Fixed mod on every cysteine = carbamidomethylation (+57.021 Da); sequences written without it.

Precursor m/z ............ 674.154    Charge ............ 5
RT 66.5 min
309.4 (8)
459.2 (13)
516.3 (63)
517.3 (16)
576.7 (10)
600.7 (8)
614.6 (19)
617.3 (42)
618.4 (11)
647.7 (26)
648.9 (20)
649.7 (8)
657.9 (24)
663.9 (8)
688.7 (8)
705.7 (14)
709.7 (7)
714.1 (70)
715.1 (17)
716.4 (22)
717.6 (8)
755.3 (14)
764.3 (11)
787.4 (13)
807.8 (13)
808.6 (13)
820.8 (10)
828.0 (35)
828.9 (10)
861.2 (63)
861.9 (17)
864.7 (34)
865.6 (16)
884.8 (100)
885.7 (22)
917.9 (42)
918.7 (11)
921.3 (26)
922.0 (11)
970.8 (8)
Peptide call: HKAEYTPHVDTGDYIIVLNADKVAVTGNK[Acetyl]R
Reliability: fairly confident, 90%
Chemical formula: C149H236N42O47 | Monoisotopic mass: 3365.7368 Da | Bond coverage: 10 of 29 | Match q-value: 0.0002 | Observed mass: 3365.734 Da
Peak labels: 309.4 -> y5^2, 459.2 -> y3, 516.3 -> y4, 517.3 -> y4 isotope, 614.6 -> b16^3, 617.3 -> y5, 618.4 -> y5 isotope, 657.9 -> y12^2, 716.4 -> y6, 717.6 -> y6 isotope, 787.4 -> y7, 807.8 -> b14^2, 820.8 -> y15^2, 828.0 -> b22^3, 861.2 -> b23^3, 864.7 -> b15^2, 884.8 -> b24^3, 917.9 -> b25^3, 921.3 -> b16^2

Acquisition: The sample was digested using trypsin. Instrument: LTQ Orbitrap Elite; fragmentation: CID. Fragment masses are of low resolution, good to about 0.5 m/z.